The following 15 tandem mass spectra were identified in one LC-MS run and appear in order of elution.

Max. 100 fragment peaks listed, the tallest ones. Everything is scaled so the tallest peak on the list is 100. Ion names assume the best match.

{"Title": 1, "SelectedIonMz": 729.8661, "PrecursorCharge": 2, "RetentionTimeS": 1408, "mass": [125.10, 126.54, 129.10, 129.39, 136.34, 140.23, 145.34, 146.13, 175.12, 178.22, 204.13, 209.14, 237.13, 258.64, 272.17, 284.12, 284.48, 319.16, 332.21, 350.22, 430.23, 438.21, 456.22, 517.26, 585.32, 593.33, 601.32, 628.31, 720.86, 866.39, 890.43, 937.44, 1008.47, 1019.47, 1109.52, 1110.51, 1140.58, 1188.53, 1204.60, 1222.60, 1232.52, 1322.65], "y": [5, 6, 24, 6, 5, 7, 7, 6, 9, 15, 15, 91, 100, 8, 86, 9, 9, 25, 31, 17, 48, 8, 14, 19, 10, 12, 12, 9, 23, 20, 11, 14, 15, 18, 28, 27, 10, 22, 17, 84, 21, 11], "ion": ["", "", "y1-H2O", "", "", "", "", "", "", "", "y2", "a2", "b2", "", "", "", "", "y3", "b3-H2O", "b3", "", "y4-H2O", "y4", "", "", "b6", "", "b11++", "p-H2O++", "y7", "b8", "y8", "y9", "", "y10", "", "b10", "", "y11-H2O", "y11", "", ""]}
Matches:
#1 HVLTAAHC[Carbamidomethyl]IHDGK (confident)
Share of listed intensity explained: 61%
Bonds covered: 9 of 12
Residues whose order the peaks leave open: H1-V2, H7-C8, G12-K13

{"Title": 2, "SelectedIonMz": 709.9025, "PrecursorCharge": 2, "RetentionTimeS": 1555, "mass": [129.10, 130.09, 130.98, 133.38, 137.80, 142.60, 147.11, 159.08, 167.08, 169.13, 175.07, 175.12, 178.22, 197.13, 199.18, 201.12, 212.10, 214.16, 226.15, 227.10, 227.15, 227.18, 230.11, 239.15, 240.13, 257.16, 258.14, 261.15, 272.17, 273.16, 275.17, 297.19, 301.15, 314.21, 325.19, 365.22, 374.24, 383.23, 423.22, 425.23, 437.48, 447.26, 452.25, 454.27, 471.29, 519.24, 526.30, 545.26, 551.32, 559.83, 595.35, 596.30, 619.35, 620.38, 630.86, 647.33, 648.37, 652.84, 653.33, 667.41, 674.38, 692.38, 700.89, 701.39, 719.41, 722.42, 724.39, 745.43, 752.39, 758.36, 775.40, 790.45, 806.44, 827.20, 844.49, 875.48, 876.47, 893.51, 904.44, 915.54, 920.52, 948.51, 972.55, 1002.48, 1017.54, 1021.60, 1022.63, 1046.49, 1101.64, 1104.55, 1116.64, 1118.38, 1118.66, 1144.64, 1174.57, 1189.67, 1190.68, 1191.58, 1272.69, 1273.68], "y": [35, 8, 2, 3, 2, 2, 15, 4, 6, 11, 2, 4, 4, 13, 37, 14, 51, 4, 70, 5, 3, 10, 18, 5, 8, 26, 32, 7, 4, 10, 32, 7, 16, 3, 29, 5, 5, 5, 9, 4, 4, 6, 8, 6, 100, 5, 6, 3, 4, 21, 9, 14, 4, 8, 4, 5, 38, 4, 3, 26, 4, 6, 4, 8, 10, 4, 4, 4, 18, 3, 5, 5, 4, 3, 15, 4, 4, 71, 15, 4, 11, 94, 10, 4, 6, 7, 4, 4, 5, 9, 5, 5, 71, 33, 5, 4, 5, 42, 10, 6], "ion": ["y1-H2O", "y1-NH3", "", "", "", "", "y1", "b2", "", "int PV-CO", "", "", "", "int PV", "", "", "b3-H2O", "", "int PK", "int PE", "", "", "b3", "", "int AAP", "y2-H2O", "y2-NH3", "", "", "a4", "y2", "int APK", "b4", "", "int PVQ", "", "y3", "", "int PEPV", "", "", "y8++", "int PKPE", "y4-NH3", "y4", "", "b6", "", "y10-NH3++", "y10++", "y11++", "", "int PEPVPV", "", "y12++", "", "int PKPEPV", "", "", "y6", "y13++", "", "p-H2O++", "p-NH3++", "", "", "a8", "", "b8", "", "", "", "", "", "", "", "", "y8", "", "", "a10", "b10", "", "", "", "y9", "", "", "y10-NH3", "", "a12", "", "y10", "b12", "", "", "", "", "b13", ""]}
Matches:
#1 ASAAPKPEPVPVQK (confident)
Share of listed intensity explained: 73%
Bonds covered: 11 of 13
Residues whose order the peaks leave open: P7-E8, P9-V10

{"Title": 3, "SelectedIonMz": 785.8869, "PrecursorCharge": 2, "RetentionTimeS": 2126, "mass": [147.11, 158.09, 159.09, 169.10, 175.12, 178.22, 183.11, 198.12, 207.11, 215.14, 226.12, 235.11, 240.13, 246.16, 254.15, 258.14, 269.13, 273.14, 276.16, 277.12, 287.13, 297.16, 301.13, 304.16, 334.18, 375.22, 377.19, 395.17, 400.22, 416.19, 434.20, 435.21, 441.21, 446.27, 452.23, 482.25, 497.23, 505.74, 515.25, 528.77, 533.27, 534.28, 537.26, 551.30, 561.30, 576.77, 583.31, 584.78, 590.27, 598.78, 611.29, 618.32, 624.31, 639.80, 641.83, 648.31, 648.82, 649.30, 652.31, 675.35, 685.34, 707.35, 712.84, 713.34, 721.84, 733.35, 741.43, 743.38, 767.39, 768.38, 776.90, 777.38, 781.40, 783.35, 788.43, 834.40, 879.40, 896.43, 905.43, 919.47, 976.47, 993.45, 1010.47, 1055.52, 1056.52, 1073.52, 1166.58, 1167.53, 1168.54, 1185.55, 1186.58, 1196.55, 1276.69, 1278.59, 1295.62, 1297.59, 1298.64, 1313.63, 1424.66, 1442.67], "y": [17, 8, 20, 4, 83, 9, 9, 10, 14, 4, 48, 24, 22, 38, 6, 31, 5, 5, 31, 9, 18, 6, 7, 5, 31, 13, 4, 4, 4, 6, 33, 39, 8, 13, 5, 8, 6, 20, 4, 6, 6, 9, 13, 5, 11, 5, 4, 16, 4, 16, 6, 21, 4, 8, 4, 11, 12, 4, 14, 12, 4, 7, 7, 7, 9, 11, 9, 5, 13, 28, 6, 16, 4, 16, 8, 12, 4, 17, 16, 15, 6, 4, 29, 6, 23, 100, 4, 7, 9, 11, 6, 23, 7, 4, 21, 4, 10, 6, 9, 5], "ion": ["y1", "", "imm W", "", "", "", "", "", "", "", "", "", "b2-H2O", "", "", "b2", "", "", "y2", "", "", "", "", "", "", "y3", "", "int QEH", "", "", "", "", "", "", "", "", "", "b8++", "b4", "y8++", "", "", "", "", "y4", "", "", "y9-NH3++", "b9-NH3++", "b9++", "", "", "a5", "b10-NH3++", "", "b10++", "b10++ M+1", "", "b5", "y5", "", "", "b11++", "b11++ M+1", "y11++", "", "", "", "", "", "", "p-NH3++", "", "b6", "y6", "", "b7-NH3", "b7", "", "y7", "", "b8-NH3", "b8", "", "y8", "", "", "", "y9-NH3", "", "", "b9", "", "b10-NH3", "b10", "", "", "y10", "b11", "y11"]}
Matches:
#1 KEQEHMINWVEK (confident)
Share of listed intensity explained: 38%
Bonds covered: 10 of 11
Residues whose order the peaks leave open: Q3-E4

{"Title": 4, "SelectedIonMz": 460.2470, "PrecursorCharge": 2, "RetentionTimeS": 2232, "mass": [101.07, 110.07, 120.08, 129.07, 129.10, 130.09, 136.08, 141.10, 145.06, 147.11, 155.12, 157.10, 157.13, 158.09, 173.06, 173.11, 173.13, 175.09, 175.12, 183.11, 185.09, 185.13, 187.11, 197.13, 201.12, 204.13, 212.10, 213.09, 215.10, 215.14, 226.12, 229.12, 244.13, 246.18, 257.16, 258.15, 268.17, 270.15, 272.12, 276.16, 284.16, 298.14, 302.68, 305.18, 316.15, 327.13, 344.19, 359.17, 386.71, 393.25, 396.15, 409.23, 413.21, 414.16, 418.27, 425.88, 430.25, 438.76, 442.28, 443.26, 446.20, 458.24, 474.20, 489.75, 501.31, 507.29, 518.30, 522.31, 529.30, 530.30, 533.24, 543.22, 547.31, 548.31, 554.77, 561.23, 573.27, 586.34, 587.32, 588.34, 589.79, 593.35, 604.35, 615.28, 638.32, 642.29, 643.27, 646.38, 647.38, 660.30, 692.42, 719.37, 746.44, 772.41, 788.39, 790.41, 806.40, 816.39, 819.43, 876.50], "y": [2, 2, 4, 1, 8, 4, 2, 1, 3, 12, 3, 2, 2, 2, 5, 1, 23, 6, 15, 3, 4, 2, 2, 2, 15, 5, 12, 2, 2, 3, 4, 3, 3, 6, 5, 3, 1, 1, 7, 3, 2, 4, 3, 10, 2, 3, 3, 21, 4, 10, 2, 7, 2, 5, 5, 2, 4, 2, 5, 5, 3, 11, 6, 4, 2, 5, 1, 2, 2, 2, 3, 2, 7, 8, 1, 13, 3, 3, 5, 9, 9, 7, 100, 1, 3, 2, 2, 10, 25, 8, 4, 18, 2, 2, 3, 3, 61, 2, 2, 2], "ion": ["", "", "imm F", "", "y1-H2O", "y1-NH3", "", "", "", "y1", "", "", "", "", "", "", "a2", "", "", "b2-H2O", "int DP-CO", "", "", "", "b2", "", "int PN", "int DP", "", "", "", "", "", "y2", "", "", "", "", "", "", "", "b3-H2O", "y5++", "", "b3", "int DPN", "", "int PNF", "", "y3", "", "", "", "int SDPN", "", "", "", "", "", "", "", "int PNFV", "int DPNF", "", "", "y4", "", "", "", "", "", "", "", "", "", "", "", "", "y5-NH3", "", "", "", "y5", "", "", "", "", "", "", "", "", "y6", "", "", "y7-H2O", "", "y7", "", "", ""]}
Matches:
#1 ISDPNFVK (confident)
Share of listed intensity explained: 54%
Bonds covered: 7 of 7
Residues whose order the peaks leave open: none
Likely also present: DGVVEITGK [z=2] - b2 = 173.06 | y2 = 204.13 | b3 = 272.12 | y3 = 305.18 | y4 = 418.27 | y5 = 547.31 | y6 = 646.38

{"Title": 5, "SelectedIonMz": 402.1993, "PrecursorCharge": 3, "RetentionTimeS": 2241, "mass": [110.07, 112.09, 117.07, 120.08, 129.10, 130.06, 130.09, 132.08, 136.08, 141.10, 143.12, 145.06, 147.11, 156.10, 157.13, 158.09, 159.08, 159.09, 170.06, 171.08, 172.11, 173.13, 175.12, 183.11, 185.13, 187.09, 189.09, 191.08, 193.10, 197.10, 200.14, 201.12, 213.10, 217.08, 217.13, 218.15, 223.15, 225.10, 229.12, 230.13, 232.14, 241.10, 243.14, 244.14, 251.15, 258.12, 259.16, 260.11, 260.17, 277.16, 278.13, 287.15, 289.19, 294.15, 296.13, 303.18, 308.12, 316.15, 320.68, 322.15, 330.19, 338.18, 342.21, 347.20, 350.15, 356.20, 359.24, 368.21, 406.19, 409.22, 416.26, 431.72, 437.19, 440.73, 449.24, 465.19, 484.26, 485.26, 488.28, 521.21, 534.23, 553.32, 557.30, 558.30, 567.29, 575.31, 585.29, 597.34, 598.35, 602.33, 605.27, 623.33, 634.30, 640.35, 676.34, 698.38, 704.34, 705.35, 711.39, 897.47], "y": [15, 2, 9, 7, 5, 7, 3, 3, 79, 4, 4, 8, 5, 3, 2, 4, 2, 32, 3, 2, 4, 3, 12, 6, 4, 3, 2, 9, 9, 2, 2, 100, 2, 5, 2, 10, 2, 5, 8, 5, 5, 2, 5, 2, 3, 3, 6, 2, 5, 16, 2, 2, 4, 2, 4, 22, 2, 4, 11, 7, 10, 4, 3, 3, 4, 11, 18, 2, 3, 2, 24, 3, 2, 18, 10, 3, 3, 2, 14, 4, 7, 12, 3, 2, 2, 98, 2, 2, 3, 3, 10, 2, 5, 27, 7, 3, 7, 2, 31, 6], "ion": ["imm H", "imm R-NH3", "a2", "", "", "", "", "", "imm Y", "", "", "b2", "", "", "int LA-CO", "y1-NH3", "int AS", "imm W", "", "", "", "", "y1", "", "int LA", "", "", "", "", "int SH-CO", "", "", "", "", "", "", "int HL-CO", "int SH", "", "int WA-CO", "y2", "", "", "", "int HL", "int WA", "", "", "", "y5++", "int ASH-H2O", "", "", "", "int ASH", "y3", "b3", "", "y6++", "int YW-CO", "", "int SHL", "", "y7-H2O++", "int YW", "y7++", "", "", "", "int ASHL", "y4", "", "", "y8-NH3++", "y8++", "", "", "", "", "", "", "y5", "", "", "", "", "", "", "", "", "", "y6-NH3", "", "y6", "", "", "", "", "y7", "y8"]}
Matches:
#1 SGYWASHLAGR (confident)
Share of listed intensity explained: 47%
Bonds covered: 9 of 10
Residues whose order the peaks leave open: S1-G2
Likely also present: DLSEALR [z=2] - b2 = 229.12 | b3 = 316.15 | y3 = 359.24 | y4 = 488.28 | y5 = 575.31

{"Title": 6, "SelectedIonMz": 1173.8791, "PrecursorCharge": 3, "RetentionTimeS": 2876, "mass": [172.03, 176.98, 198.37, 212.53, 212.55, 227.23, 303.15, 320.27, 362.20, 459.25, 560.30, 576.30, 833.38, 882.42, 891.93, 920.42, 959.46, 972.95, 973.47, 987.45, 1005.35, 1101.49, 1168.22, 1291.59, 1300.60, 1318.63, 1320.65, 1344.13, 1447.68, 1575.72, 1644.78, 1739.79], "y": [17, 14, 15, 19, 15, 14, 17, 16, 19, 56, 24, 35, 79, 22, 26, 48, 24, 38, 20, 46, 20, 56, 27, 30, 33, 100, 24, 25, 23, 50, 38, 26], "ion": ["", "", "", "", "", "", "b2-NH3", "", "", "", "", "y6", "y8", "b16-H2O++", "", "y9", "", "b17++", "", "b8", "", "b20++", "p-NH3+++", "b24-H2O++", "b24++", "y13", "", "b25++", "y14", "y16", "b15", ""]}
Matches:
#1 YRPENTPEPVSTSVSHYGAEPTTVSPC[Carbamidomethyl]PSSSAK (probable)
Share of listed intensity explained: 66%
Bonds covered: 8 of 32
Residues whose order the peaks leave open: Y1-E8, P9-S15, H16-Y17, G18-A19, P21-V24, P26-C27, P28-K33

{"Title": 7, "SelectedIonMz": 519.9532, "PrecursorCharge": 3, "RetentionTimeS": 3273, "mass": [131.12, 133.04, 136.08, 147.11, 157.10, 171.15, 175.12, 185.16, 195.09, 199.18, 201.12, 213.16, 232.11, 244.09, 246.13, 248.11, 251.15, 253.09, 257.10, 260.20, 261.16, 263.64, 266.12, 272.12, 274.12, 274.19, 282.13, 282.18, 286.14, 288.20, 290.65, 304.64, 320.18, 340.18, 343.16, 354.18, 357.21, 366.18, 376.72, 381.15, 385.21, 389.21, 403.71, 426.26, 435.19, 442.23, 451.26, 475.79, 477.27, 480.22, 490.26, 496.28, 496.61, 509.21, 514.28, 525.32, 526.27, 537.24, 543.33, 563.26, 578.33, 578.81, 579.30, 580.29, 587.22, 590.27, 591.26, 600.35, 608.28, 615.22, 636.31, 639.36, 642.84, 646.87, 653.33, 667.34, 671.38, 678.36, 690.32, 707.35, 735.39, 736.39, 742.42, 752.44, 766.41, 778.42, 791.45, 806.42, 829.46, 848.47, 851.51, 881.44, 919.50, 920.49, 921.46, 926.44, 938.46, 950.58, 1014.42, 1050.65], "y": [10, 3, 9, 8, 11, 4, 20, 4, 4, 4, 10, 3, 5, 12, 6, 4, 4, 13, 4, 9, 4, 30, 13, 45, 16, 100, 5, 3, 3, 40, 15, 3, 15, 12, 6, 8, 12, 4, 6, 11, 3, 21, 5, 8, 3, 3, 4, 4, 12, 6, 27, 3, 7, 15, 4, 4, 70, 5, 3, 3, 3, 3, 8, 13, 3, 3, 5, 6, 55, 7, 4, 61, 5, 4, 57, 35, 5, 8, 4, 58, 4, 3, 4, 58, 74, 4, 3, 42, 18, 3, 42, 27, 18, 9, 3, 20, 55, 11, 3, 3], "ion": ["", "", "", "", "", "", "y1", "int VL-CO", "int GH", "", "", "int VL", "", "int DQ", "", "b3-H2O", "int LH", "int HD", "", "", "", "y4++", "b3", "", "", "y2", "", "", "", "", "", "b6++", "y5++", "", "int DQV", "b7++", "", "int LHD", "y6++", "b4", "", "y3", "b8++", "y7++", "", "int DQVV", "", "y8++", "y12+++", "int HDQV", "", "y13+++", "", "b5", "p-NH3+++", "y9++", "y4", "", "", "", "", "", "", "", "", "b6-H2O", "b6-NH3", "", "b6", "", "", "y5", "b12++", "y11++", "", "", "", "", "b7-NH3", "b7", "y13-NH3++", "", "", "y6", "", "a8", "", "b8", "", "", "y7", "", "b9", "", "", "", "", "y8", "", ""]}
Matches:
#1 AGHDQVVVLLHDVR (confident)
Share of listed intensity explained: 54%
Bonds covered: 13 of 13
Residues whose order the peaks leave open: none
Likely also present: C[Carbamidomethyl]TTDHISAAGPWLK [z=3] - y1 = 147.11 | y2 = 260.20 | y4 = 543.33 | y5 = 600.35 | b5 = 615.22 | y6 = 671.38 | y7 = 742.42 | y8 = 829.46

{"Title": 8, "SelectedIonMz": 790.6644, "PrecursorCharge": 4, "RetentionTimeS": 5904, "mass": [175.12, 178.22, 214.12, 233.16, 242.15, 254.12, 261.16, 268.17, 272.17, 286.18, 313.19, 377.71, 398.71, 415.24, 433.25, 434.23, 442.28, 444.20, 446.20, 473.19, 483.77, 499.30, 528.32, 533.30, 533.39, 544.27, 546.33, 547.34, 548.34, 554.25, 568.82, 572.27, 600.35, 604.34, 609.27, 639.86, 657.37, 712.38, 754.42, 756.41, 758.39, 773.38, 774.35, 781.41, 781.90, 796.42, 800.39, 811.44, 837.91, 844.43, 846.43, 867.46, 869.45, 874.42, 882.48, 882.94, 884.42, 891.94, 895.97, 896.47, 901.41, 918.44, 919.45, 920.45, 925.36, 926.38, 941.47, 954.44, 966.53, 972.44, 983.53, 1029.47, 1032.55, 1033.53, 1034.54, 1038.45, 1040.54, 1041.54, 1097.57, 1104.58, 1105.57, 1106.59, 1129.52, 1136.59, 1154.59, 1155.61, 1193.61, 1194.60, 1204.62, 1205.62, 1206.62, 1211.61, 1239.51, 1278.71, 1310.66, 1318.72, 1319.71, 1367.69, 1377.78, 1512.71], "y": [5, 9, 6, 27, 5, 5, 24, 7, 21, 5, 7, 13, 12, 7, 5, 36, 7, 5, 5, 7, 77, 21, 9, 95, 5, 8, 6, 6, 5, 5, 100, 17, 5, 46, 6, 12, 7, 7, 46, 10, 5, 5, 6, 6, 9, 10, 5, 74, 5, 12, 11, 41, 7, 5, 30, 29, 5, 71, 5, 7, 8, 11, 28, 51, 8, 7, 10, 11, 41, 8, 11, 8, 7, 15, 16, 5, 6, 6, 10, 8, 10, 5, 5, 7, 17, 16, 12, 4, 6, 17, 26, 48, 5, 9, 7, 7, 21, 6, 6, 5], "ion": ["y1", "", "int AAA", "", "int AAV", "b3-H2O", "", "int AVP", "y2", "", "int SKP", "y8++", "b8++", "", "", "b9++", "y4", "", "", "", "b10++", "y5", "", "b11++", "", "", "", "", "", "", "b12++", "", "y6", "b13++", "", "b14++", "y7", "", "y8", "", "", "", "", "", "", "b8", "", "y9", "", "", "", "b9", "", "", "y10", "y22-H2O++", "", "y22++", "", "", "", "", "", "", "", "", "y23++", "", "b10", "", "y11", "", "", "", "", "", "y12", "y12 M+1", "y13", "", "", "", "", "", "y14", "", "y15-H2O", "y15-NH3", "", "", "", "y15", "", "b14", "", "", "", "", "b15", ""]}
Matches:
#1 [Acetyl]-AASKPVEAAVVAAAVPSSGSGVGGGGTAGPGTGGLPR (confident)
Share of listed intensity explained: 62%
Bonds covered: 22 of 36
Residues whose order the peaks leave open: A1-A8, P16-V22, G34-L35

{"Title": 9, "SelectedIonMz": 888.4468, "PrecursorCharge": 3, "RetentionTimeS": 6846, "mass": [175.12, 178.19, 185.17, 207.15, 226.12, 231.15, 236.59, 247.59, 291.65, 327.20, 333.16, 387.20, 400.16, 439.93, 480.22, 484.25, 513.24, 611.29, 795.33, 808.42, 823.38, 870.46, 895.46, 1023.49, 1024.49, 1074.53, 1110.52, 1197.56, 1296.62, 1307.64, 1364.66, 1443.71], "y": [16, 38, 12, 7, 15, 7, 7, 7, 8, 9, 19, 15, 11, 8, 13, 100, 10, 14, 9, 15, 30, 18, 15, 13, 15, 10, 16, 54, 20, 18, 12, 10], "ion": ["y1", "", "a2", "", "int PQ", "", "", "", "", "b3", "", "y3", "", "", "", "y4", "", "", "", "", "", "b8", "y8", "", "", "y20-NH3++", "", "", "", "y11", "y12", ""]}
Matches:
#1 VINATEELIAGSTGPWESPQVPPDR (probable)
Share of listed intensity explained: 42%
Bonds covered: 8 of 24
Residues whose order the peaks leave open: V1-N3, A4-L8, I9-T13, P15-E17, S18-V21, P23-D24
Likely also present: GFQFVSSSLPDIC[Carbamidomethyl]YR [z=2] - b3 = 333.16 | y6 = 823.38 | y8 = 1023.49 | y9 = 1110.52 | y10 = 1197.56 | y11 = 1296.62

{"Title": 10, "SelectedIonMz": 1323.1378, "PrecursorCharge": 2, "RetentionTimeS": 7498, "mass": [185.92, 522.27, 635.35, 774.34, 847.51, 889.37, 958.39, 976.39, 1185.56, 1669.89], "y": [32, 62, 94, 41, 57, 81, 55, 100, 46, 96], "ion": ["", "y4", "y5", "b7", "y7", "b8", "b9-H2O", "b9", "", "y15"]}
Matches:
#1 IYSHDGTDSPPDADEVVIVLNNFK (probable)
Share of listed intensity explained: 88%
Bonds covered: 6 of 23
Residues whose order the peaks leave open: I1-T7, P10-V17, I18-V19, N21-K24

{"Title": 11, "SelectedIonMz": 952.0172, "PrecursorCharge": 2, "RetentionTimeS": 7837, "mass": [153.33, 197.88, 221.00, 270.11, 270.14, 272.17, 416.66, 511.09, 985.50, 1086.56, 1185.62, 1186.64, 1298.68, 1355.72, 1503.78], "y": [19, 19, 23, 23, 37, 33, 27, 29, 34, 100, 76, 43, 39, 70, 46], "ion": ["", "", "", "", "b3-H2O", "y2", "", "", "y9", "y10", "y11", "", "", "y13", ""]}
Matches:
#1 TSVLFGLVTGTENQLAPR (probable)
Share of listed intensity explained: 57%
Bonds covered: 5 of 17
Residues whose order the peaks leave open: T1-F5, G6-L7, G10-A16, P17-R18

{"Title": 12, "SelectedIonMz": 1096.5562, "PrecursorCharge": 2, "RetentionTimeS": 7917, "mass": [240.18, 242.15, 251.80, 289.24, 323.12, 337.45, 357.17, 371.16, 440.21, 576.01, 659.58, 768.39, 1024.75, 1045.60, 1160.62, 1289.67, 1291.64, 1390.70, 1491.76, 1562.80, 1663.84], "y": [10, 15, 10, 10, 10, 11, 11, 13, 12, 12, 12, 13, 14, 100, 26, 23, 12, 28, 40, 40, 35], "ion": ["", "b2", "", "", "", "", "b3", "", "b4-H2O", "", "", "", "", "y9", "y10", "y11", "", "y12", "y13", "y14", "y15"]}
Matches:
#1 LQDTATATTEDPELLAFLSR (probable)
Share of listed intensity explained: 72%
Bonds covered: 9 of 19
Residues whose order the peaks leave open: L1-Q2, T4-A5, P12-R20

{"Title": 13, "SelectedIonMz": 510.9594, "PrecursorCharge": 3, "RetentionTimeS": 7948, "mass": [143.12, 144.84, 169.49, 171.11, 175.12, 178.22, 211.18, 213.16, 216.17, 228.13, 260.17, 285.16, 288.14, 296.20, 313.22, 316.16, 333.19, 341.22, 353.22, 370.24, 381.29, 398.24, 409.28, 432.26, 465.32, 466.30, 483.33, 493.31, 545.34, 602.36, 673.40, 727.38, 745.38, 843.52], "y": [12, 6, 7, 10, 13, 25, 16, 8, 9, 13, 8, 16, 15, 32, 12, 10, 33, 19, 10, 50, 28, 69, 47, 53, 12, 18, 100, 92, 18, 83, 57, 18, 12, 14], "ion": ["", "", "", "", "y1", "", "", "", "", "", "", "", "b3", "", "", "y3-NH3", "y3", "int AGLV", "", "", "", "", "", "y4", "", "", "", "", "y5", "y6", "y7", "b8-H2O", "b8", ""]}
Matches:
#1 MGVITVSGLAGLVSAR (confident)
Share of listed intensity explained: 35%
Bonds covered: 8 of 15
Residues whose order the peaks leave open: M1-V3, I4-G8, S14-A15

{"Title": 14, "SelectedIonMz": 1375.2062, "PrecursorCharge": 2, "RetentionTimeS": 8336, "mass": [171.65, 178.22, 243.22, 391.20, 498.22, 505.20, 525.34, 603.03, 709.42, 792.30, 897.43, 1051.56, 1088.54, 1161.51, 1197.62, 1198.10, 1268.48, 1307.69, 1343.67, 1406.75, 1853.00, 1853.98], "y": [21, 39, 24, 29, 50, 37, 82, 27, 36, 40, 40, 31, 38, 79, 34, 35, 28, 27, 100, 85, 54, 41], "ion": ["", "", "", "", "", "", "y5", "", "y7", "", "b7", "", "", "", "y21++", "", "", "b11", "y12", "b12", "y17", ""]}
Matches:
#1 LLEPHC[Carbamidomethyl]FPLSLVPTEFC[Carbamidomethyl]PSPPALK (probable)
Share of listed intensity explained: 47%
Bonds covered: 6 of 23
Residues whose order the peaks leave open: L1-E3, P4-F7, P8-L11, P13-C17, P18-S19, P20-K24

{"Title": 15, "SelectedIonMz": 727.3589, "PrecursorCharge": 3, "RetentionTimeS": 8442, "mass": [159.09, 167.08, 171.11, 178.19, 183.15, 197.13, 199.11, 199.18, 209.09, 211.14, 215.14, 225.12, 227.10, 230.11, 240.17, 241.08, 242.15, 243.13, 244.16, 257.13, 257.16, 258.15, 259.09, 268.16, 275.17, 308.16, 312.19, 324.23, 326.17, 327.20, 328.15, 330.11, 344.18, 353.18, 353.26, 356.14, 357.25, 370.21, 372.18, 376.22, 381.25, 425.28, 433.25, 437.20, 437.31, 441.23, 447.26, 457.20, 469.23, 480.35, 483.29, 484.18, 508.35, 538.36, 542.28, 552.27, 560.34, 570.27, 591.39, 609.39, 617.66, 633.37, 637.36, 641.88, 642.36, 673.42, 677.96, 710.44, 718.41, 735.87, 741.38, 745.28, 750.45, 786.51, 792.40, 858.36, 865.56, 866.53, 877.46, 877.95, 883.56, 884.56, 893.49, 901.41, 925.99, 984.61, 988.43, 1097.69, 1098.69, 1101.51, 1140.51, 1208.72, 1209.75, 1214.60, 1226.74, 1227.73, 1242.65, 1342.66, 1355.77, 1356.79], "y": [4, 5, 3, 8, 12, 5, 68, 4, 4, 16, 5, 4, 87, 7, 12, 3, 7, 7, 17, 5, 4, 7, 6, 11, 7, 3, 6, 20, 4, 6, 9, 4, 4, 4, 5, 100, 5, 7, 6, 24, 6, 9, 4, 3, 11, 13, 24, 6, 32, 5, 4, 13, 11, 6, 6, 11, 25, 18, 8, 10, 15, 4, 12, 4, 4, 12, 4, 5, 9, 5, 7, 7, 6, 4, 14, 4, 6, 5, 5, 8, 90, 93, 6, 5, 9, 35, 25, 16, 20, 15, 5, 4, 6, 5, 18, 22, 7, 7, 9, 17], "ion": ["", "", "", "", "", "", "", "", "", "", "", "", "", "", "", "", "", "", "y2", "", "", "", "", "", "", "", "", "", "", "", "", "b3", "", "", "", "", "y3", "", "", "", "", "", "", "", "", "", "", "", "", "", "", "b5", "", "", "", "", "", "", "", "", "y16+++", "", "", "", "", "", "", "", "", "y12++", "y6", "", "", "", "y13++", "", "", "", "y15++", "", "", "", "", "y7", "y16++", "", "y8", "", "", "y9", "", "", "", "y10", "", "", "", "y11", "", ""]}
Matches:
#1 [Gln->pyro-Glu]-QMSPGIIQQLLSC[Carbamidomethyl]SC[Carbamidomethyl]HLPK (probable)
Share of listed intensity explained: 12%
Bonds covered: 13 of 18
Residues whose order the peaks leave open: Q1-S3, S14-H16, P18-K19

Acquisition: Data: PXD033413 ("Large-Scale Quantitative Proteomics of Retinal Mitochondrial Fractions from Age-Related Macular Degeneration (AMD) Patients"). Sample from Homo sapiens. Protein cleavage by trypsin. The instrument was Orbitrap Fusion Lumos.